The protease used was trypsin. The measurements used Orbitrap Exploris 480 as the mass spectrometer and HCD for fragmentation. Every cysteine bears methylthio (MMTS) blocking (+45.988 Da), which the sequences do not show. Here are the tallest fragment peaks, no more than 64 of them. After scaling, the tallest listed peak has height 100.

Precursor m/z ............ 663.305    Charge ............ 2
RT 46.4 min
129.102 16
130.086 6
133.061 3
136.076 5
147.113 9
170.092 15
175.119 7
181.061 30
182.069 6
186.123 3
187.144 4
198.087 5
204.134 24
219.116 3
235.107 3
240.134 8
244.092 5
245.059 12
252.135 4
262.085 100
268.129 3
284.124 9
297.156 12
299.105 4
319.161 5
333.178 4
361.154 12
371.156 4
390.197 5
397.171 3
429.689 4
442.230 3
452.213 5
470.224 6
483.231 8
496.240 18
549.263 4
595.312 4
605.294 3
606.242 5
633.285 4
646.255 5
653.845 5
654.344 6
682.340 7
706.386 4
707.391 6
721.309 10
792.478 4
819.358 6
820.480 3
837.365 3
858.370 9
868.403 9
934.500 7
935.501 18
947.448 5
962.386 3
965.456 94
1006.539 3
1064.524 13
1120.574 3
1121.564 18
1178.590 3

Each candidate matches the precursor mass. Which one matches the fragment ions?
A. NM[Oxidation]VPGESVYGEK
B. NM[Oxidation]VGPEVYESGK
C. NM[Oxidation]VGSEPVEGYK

Answer: A, NM[Oxidation]VPGESVYGEK. b and y ions matched: 11 for A, 8 for B and 8 for C.

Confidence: 95%
Matched peaks: 147.113 [y1], 333.178 [y3], 496.240 [y4], 595.312 [y5], 682.340 [y6], 868.403 [y8], 965.456 [y9], 483.231 [y9++], 1064.524 [y10], 262.085 [b2], 361.154 [b3], 129.102 [y1-H2O], 130.086 [y1-NH3], 947.448 [y9-H2O], 198.087 [b2-CH4SO], 245.059 [b2-NH3], 297.156 [b3-CH4SO], 284.124 [internal-PGE], 371.156 [internal-PGES], 470.224 [internal-PGESV], 633.285 [internal-PGESVY], 136.076 [Imm-Y]
Looks chimeric with: RTAITYIDADGK (2+, m/z 662.35): 204.134 [y2], 319.161 [y3], 390.197 [y4], 706.386 [b6], 934.500 [b8]